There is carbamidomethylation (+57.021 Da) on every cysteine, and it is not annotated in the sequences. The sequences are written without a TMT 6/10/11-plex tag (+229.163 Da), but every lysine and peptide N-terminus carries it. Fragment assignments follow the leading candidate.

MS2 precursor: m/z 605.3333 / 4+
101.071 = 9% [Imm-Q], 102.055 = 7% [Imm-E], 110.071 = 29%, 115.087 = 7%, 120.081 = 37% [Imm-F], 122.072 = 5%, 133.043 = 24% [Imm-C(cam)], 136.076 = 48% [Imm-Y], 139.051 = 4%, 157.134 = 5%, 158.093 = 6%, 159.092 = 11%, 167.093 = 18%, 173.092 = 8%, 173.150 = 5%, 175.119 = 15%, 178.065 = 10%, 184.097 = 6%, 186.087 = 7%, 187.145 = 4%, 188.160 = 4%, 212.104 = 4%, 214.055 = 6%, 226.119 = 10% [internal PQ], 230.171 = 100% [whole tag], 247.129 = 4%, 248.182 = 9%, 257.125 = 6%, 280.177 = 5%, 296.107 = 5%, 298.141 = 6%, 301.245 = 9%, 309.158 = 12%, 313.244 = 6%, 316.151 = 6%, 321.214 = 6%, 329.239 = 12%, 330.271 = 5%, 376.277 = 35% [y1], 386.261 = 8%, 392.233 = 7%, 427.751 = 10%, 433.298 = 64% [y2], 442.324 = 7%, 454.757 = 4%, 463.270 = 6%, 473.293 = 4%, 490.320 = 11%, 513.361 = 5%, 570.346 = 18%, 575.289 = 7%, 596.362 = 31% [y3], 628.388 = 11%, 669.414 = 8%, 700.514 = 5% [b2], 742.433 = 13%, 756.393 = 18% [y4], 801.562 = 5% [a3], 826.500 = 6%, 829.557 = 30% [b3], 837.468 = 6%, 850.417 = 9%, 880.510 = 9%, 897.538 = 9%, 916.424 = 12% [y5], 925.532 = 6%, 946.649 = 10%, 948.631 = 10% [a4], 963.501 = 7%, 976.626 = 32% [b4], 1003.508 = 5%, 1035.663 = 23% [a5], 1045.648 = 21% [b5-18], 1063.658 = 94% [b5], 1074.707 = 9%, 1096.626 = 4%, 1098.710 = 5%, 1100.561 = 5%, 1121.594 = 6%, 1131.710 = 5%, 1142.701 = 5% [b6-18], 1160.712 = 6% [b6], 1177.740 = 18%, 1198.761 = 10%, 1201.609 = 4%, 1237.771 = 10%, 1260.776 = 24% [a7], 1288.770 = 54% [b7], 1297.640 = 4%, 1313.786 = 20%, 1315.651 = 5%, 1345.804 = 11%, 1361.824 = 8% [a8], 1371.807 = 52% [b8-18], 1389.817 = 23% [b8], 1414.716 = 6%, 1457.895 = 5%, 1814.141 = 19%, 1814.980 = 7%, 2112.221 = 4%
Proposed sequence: KLEFSPQTLCCYGK
How sure: high
Also possible: n/a
Elemental formula: C100[13C]12H179N22[15N]3O29S2; Calculated mass: 2417.3056 Da; Share of listed intensity explained: 57%; Backbone bonds with an ion: 12 of 13; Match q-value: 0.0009; Residues the ladder does not order: K1-L2

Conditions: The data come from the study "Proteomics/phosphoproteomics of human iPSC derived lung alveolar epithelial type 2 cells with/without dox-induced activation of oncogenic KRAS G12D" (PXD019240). The biological material was derived from Homo sapiens. Experimental condition: strain: iPSC line with NKX2-1 GFP and SFTPC tdTomato reporters; material: iPSC-derived alveolar epithelial type 2 cells; genotype: doxycycline-inducible KRAS G12D in AAVS1; extract: whole proteome; tmt mix: doxycycline vs vehicle. The proteins had been digested by trypsin. Tandem mass spectra were obtained on Q Exactive HF-X. Fragments with a clear isotope pattern were recalculated as singly charged ions.